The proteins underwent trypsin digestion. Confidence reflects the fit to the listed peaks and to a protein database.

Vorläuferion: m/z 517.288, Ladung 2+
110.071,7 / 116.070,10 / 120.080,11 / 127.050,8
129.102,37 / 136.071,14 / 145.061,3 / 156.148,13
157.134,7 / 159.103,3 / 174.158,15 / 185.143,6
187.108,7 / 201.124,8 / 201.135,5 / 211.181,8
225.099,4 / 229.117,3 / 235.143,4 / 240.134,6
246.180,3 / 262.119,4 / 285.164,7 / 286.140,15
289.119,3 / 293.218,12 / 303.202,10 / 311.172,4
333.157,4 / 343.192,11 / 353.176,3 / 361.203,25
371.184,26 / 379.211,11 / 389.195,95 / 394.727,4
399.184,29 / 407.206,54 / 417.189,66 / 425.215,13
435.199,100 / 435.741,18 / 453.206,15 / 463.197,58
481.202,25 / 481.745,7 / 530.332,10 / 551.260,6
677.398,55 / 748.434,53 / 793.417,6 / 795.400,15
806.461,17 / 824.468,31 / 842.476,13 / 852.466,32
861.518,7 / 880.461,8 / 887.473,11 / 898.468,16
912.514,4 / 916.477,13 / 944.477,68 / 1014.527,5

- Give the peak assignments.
  246.180 [y2] | 303.202 [y3] | 530.332 [y5] | 677.398 [y6] | 748.434 [y7] | 861.518 [y8] | 286.140 [b3] | 129.102 [y1-H2O] | 145.061 [a2] | 120.080 [F immonium]

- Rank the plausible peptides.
  GDLAFNLGVK
Conf.: confident, 99%

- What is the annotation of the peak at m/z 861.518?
  The ion y8 gives the peak at m/z 861.518; it corresponds to the last 8 residues (LAFNLGVK), charge 1+.